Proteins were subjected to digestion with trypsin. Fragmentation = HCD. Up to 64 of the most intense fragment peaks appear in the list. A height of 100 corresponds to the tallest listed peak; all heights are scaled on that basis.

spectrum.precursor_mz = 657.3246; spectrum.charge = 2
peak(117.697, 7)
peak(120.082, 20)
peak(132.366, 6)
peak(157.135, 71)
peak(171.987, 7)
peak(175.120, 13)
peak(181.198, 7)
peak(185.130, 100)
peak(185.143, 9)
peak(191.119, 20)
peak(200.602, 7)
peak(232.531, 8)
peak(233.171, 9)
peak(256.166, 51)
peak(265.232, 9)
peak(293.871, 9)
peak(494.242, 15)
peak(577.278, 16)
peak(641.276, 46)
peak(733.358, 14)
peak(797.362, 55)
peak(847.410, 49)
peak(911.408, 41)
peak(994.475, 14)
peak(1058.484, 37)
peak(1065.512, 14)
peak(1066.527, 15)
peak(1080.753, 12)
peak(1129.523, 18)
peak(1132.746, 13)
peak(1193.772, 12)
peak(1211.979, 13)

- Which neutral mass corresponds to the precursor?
  The m/z less the proton mass (1.00728), all multiplied by 2, is 1312.635 Da.

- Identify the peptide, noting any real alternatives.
  ALAFNGVM[+15.9949]FGDR (99%)

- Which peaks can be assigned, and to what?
    175.120 y1
  494.242 y4
  641.276 y5
  797.362 y7
  911.408 y8
  1058.484 y9
  1129.523 y10
  185.130 b2
  256.166 b3
  577.278 y5-CH4SO
  847.410 y8-CH4SO
  994.475 y9-CH4SO
  1065.512 y10-CH4SO
  157.135 a2
  120.082 imm. F

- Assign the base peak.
  Ion b2 is the peak at m/z 185.130: the first 2 residues (AL), charge 1+.

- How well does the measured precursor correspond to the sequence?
  The error is +8.6 ppm, given a calculated m/z of 657.3190.

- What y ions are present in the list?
  y1, y4, y5, y7, y8, y9 and y10.

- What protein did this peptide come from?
  Splicing regulatory glutamine/lysine-rich protein 1 (SREK1, Q8WXA9), residues 122 to 133.